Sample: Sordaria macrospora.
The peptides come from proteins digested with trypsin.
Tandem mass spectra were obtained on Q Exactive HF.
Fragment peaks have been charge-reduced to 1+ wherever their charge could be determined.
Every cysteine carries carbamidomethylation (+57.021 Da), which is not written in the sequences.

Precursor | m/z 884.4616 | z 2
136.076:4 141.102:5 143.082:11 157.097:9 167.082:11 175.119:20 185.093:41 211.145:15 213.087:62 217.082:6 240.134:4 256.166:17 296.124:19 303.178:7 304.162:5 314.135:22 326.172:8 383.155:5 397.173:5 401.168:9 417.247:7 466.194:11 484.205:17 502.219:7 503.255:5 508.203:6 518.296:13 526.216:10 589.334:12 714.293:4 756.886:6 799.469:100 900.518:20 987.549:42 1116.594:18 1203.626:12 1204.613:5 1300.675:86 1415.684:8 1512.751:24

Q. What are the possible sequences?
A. AAIPDPSESTPLATLER
Certainty: confident

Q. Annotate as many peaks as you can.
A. 175.119 y1 +R; 304.162 y2 +E; 417.247 y3 +L; 518.296 y4 +T; 589.334 y5 +A; 799.469 y7 +PL; 900.518 y8 +T; 987.549 y9 +S; 1116.594 y10 +E; 1203.626 y11 +S; 1300.675 y12 +P; 1512.751 y14 +PD; 756.886 y14++; 143.082 b2 +AA; 256.166 b3 +I; 157.097 PS-CO internal; 167.082 PS-H2O internal; 185.093 PS internal; 211.145 IP internal; 213.087 PD internal; 217.082 SE internal; 296.124 PSE-H2O internal; 314.135 PSE internal; 326.172 IPD internal; 397.173 PDPS internal; 401.168 PSES internal; 502.219 PSEST internal; 526.216 PDPSE internal

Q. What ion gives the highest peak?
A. That peak, m/z 799.469, is y7: the last 7 residues (PLATLER), charge 1+.